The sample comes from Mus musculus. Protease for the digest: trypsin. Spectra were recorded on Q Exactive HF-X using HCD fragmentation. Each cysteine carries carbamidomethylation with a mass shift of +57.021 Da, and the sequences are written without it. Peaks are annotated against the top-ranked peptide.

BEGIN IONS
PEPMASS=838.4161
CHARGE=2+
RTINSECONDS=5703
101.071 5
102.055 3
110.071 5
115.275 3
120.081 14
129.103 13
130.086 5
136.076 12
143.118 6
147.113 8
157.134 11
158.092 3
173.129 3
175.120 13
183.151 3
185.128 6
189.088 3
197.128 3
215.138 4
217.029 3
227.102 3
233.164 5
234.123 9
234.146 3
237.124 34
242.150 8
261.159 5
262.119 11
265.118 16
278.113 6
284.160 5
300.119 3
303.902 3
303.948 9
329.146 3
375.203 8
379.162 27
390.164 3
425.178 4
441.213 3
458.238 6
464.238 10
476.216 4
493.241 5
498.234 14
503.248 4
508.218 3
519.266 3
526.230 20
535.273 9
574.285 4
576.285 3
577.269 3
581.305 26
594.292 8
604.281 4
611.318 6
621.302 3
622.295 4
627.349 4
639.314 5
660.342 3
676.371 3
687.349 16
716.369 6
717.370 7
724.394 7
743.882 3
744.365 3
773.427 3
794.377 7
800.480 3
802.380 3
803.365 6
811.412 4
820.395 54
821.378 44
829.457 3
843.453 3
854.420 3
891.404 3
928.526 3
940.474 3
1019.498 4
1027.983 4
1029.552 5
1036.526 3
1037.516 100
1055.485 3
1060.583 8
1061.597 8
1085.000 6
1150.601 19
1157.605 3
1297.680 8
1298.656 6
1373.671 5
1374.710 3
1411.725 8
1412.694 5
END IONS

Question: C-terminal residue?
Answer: K (lysine).

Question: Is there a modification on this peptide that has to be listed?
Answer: Yes. Mods: deamidation on Q13.

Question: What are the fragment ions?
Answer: 102.055 [imm(E)] | 120.081 [imm(F)] | 129.103 [y1-H2O] | 130.086 [y1-NH3] | 136.076 [imm(Y)] | 147.113 [y1] | 237.124 [a2] | 265.118 [b2] | 375.203 [int(NFL)] | 379.162 [b3] | 390.164 [int(PEY)] | 464.238 [y4] | 498.234 [a4] | 503.248 [int(LPEY)] | 508.218 [b4-H2O] | 519.266 [y9++] | 526.230 [b4] | 535.273 [y5] | 574.285 [int(PEYLA)] | 611.318 [a5] | 621.302 [b5-H2O] | 639.314 [b5] | 1019.498 [y9-H2O] | 1037.516 [y9] | 1150.601 [y10] | 1297.680 [y11] | 1411.725 [y12]

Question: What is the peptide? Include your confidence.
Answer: TYNFLPEYLASTQ[+0.9840]K
Probability correct: 0.95

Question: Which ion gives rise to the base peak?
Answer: The ion y9 accounts for m/z 1037.516: the last 9 residues (PEYLASTQK), charge 1+.

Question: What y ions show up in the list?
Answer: y1, y4, y5, y9, y10, y11 and y12.